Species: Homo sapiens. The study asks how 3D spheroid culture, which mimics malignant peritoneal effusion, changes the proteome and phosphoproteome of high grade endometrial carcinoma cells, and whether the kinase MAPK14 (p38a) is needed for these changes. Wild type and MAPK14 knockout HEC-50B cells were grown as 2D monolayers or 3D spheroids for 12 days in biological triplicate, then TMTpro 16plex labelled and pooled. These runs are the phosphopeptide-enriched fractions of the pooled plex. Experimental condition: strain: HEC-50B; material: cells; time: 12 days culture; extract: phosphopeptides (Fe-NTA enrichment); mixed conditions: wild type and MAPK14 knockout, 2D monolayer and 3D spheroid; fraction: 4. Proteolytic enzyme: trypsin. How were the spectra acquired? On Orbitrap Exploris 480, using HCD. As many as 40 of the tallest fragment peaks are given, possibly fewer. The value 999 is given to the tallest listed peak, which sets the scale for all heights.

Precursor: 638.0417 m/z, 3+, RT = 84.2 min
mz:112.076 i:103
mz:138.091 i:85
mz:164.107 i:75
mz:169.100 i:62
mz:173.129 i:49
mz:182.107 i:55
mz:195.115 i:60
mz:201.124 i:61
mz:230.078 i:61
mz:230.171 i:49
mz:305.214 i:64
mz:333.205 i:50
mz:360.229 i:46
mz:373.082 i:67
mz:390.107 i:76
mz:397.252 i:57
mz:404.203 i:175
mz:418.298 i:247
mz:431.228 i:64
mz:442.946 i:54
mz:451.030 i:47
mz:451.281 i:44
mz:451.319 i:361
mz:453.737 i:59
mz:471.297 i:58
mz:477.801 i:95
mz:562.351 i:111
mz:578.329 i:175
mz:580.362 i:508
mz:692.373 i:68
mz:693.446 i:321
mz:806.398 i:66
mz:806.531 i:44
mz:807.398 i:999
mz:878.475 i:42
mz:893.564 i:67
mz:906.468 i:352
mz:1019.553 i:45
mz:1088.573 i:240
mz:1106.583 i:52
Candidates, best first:
1. [+304.2071]-IC[+57.0215]NDVLSLLEK[+304.2071] (99%)
Mods: a TMTpro tag on the N-terminus, carbamidomethylation on C2 and a TMTpro tag on K11
Molecular formula: C72[13C]14H148N16[15N]4O25S
Theoretical neutral mass: 1911.0996 Da
Mass error: +1.9 ppm
From protein: 14-3-3 protein zeta/delta (YWHAZ, P63104)
Protein positions: 93-103
Protein's organism: Homo sapiens
Specificity: one end was not made by the enzyme
Stretches of unproven order: none
Assigned peaks: 173.129 is int LS-CO, 201.124 is int LS, 230.078 is int ND, 305.214 is intact tag, 390.107 is int C[+57.0215]ND, 418.298 is b1, 451.319 is y1, 562.351 is y2-H2O, 578.329 is b2, 580.362 is y2, 692.373 is b3, 693.446 is y3, 806.531 is y4, 807.398 is b4, 878.475 is a5, 893.564 is y5, 906.468 is b5, 1019.553 is b6, 1088.573 is b7-H2O, 1106.583 is b7